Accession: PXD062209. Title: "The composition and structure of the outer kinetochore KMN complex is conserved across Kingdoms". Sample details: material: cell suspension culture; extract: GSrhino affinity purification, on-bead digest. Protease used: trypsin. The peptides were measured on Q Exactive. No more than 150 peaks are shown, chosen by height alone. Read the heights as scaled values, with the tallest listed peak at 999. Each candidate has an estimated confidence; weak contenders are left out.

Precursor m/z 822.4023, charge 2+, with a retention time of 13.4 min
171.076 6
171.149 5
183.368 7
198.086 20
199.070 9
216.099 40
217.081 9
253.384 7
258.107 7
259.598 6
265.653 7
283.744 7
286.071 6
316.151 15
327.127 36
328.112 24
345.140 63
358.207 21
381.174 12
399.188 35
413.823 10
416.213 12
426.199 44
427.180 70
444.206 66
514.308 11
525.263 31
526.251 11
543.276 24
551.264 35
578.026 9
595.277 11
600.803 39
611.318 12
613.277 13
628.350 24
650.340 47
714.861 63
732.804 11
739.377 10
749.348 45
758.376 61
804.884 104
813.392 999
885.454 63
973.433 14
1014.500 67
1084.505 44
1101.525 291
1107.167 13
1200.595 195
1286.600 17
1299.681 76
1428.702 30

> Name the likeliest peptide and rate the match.
QSEVVSEEQNRPNK - 0.99

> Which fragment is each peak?
prec-H2O++ = 813.39, y9 = 1101.53, y10 = 1200.60, y11 = 1299.68, b4-NH3 = 427.18, y8 = 1014.50, b4 = 444.21, y7 = 885.45, y12++ = 714.86, b3 = 345.14, y13++ = 758.38, y11++ = 650.34, b13++ = 749.35, y9-NH3 = 1084.51, b4-H2O = 426.20, b2 = 216.10, y10++ = 600.80, b3-H2O = 327.13, y9++ = 551.26, b5-H2O = 525.26, y12 = 1428.70, b5 = 543.28, b3-NH3 = 328.11, y5 = 628.35, y3 = 358.21, b2-H2O = 198.09, b11 = 1286.60, int. SEV = 316.15, b6-NH3 = 613.28, y5-NH3 = 611.32, a4 = 416.21, y4 = 514.31, b5-NH3 = 526.25, y6-NH3 = 739.38, int. SE = 217.08, b2-NH3 = 199.07, int. EQ = 258.11

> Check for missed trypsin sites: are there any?
No, none.

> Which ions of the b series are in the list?
b2, b3, b4, b5, b11 and b13.

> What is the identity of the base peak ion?
The peak at m/z 813.392 is assigned to prec-H2O++, which represents the whole peptide after loss of water.

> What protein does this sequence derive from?
At5g59460 (At5g59460, Q9LTI4), residues 120 to 133; number of other genes with the same peptide: 3.